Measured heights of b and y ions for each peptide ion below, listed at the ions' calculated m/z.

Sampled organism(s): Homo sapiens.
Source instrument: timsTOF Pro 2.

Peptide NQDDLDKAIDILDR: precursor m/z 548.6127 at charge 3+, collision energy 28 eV
{403.230, 879} [y3]
{516.314, 999} [y4]
{586.247, 298} [b5]
{586.338, 358} [y10++]
{631.341, 865} [y5]
{643.851, 388} [y11++]
{701.365, 343} [y12++]
{744.425, 507} [y6]
{815.462, 611} [y7]
{900.406, 194} [b8]
{943.557, 343} [y8]

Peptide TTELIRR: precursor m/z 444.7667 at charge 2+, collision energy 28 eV
{203.103, 529} [b2]
{331.220, 823} [y2]
{332.145, 529} [b3]
{444.304, 235} [y3]
{445.229, 411} [b4]
{557.388, 274} [y4]
{686.431, 999} [y5]
{714.414, 215} [b6]
{787.478, 460} [y6]

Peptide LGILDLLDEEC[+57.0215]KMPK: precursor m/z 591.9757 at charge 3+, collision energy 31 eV
{284.197, 304} [b3]
{375.206, 311} [y3]
{461.212, 195} [y7++]
{503.301, 630} [y4]
{512.308, 376} [b5]
{518.726, 622} [y8++]
{575.268, 376} [y9++]
{625.392, 340} [b6]
{631.810, 999} [y10++]
{663.332, 210} [y5]
{689.323, 818} [y11++]
{700.361, 319} [b12++]
{745.865, 594} [y12++]
{792.374, 94} [y6]
{802.407, 195} [y13++]
{830.918, 232} [y14++]
{853.503, 87} [b8]
{921.417, 767} [y7]
{1036.444, 384} [y8]
{1149.528, 340} [y9]
{1262.612, 181} [y10]
{1377.639, 145} [y11]
{1490.723, 398} [y12]

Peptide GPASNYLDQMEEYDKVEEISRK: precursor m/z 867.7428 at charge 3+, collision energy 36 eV
{226.119, 357} [b3]
{313.151, 469} [b4]
{390.246, 408} [y3]
{427.194, 285} [b5]
{494.793, 693} [y8++]
{503.330, 122} [y4]
{633.838, 418} [y10++]
{698.359, 601} [y11++]
{761.415, 469} [y6]
{818.368, 510} [b8]
{828.401, 489} [y13++]
{860.484, 418} [y7]
{892.430, 999} [y14++]
{949.944, 112} [y15++]
{1006.486, 102} [y16++]
{1088.017, 235} [y17++]
{1103.605, 112} [y9]
{1145.039, 500} [y18++]
{1188.555, 530} [y19++]
{1206.510, 377} [b11]
{1224.073, 459} [y20++]
{1266.669, 224} [y10]
{1498.615, 112} [b13]

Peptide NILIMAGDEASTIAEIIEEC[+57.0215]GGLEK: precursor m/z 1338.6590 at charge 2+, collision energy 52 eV
{341.218, 999} [b3]
{389.239, 515} [y3]
{454.302, 424} [b4]
{585.343, 575} [b5]
{656.380, 394} [b6]
{663.313, 151} [y6]
{713.401, 348} [b7]
{828.428, 666} [b8]
{921.398, 908} [y8]
{957.471, 151} [b9]
{1028.508, 833} [b10]
{1034.482, 424} [y9]
{1147.566, 166} [y10]
{1276.609, 166} [y11]
{1329.672, 484} [b13]
{1347.646, 908} [y12]
{1460.730, 166} [y13]
{1529.752, 166} [b15]
{1561.778, 166} [y14]
{1642.836, 379} [b16]

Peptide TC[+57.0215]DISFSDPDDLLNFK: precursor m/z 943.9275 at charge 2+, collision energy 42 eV
{262.086, 282} [b2]
{294.181, 290} [y2]
{377.113, 999} [b3]
{408.224, 391} [y3]
{490.197, 882} [b4]
{521.308, 210} [y4]
{577.229, 189} [b5]
{634.392, 298} [y5]
{724.297, 169} [b6]
{749.419, 298} [y6]
{811.329, 105} [b7]
{864.446, 226} [y7]
{926.356, 52} [b8]
{961.499, 383} [y8]
{1076.526, 431} [y9]
{1138.436, 145} [b10]
{1163.558, 419} [y10]
{1253.463, 85} [b11]
{1310.626, 193} [y11]
{1366.547, 48} [b12]
{1397.658, 516} [y12]
{1479.631, 145} [b13]
{1510.742, 81} [y13]
{1593.674, 81} [b14]
{1625.769, 250} [y14]